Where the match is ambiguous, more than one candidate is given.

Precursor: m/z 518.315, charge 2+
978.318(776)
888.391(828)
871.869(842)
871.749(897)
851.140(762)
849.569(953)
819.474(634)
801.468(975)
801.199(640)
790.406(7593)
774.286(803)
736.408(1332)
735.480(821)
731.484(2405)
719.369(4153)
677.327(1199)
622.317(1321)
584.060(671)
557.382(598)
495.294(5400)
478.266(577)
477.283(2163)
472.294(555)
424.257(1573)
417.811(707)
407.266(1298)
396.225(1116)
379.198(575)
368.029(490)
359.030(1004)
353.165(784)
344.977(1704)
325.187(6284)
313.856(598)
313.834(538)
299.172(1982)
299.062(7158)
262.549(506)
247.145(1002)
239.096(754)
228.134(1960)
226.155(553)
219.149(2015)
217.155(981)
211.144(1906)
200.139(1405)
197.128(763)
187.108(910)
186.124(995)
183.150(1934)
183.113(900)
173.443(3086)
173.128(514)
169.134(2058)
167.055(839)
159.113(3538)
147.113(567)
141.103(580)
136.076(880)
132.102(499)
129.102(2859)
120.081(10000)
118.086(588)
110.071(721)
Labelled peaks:
y1 +V: 118.09
y2 +V: 217.16
b2 +QV: 228.13
b3 +A: 299.17
b4 +P: 396.23
b5 +V: 495.29
b8 +PLN: 819.47
b4-NH3: 379.20
b5-H2O: 477.28
b5-NH3: 478.27
b8-H2O: 801.47
a2: 200.14
Candidate peptides:
1) QVAPVPLNVV (99%)
Calculated monoisotopic mass: 1034.6124 Da | Share of listed intensity explained: 17% | Bond coverage: 6 of 9 | Precursor neutral mass: 1034.615 Da

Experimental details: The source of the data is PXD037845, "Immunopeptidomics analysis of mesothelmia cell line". Species sampled: Homo sapiens. Digestion protocol: none (no protease). The spectra were recorded on Orbitrap Fusion.